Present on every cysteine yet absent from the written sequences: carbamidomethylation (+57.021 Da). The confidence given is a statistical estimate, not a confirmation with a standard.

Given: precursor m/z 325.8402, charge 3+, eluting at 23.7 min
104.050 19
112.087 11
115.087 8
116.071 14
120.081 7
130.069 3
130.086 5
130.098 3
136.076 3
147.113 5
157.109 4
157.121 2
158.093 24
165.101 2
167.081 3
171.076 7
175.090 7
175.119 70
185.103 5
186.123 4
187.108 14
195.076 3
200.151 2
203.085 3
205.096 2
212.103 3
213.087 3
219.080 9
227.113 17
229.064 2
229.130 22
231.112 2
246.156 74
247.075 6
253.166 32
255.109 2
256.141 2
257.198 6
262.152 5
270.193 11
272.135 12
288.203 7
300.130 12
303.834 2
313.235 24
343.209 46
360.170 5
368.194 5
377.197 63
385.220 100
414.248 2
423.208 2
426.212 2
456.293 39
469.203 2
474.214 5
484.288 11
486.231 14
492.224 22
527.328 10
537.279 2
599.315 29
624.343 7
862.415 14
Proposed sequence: IRDVDMAR [0.99]
Modified residues: none
Formula: C39H70N14O13S
Calculated mass: 974.4967 Da
Precursor error: +2.1 ppm
Backbone bonds with an ion: 7 of 7
Peak assignments: imm R-NH3 112.087 | y1-H2O 157.109 | y1-NH3 158.093 | int. MA-CO 175.090 | y1 175.119 | int. MA 203.085 | int. DM-CO 219.080 | y2-NH3 229.130 | y2 246.156 | int. DM 247.075 | b2-NH3 253.166 | b2 270.193 | int. RD 272.135 | y3-NH3 360.170 | b3-NH3 368.194 | y3 377.197 | b3 385.220 | a4 456.293 | y4-H2O 474.214 | b4 484.288 | int. RDVD 486.231 | y4 492.224 | b5 599.315 | y7 862.415

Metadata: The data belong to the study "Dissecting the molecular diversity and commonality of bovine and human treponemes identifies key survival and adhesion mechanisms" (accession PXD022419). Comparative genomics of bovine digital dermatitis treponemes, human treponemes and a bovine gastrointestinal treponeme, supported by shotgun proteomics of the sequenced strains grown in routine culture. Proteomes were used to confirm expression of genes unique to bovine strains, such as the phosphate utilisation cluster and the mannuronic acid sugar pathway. Recorded for this sample: organism: Treponema pedis; material: cell pellet. Proteins were digested with trypsin. The data come from Q Exactive.